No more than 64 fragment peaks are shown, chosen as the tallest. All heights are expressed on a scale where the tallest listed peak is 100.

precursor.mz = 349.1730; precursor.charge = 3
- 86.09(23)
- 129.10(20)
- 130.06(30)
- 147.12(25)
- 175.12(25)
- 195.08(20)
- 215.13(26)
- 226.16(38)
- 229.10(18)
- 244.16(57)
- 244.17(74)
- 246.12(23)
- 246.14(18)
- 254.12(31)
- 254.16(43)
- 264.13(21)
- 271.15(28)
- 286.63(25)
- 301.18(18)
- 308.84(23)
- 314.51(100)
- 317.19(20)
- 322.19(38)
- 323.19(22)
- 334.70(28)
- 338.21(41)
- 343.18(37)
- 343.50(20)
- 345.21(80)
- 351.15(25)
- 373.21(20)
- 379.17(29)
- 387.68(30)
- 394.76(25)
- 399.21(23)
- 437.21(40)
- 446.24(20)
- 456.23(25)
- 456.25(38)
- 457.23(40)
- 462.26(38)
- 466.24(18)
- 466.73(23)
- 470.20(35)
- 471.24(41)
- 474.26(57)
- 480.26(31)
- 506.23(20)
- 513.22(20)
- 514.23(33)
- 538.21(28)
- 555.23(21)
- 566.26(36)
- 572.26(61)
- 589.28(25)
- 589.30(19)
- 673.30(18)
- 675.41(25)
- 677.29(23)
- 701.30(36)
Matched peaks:
- 147.12: y1
- 244.17: y2
- 345.21: y3
- 474.26: y4
- 589.28: y5
- 466.24: y7²⁺
- 271.15: b2
- 457.23: b3
- 572.26: b4
- 286.63: b4²⁺
- 701.30: b5
- 351.15: b5²⁺
- 129.10: y1-H2O
- 226.16: y2-H2O
- 456.25: y4-H2O
- 379.17: y6-H2O²⁺
- 254.12: b2-NH3
- 555.23: b4-NH3
- 343.50: p-NH3³⁺
Potential peptides:
1. NRWDETPK [0.99]
Mods: none
Bonds covered: 7 of 7
Source protein: Splicing factor 3B subunit 1 (SF3B1, O75533)
Residues: 291-298
Measured neutral mass: 1044.497 Da
Order not fixed by the main ion series: none

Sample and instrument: The sample material stems from Homo sapiens. Experimental condition: material: induced pluripotent stem cells; strain: 32R1-P32. Enzymatic digestion was performed using trypsin. The instrument in this experiment was TripleTOF 5600.